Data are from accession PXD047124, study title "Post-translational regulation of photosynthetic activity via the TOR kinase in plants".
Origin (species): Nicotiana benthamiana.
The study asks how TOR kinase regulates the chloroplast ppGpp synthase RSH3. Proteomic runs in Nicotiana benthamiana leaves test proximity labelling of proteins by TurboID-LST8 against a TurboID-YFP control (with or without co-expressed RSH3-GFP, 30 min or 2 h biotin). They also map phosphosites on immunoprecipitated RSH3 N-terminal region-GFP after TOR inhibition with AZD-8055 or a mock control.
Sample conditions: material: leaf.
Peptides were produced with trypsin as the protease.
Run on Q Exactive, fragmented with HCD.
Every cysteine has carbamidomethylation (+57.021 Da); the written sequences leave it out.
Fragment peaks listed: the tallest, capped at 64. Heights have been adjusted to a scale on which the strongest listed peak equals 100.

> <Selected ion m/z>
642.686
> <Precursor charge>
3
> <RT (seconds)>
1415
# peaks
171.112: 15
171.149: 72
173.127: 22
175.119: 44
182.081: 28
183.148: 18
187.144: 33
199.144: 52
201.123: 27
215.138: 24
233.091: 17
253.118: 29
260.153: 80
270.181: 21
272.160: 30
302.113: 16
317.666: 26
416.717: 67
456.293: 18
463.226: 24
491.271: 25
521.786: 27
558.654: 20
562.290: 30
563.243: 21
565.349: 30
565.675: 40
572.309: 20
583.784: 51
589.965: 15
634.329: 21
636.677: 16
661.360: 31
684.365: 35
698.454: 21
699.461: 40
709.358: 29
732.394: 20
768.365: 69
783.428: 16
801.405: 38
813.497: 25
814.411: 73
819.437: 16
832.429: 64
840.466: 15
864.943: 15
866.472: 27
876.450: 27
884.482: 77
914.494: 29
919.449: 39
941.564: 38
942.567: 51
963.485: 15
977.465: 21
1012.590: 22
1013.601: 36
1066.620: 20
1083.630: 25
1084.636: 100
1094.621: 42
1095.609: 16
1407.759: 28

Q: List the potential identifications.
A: IGRIEDVTPIPTDSTRR
Probability: 99%

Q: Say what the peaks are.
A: y1 175.119, y4²⁺ 260.153, y5 634.329, y5²⁺ 317.666, y7 832.429, y7²⁺ 416.717, y9²⁺ 521.786, y10²⁺ 572.309, b2 171.112, b6 684.365, b7 783.428, b8 884.482, b9²⁺ 491.271, b10 1094.621, b13 1407.759, y7-H2O 814.411, b8-H2O 866.472, a10 1066.620, prec-H2O³⁺ 636.677

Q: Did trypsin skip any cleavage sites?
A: Missed cleavage count: 2; located after R3 and R16.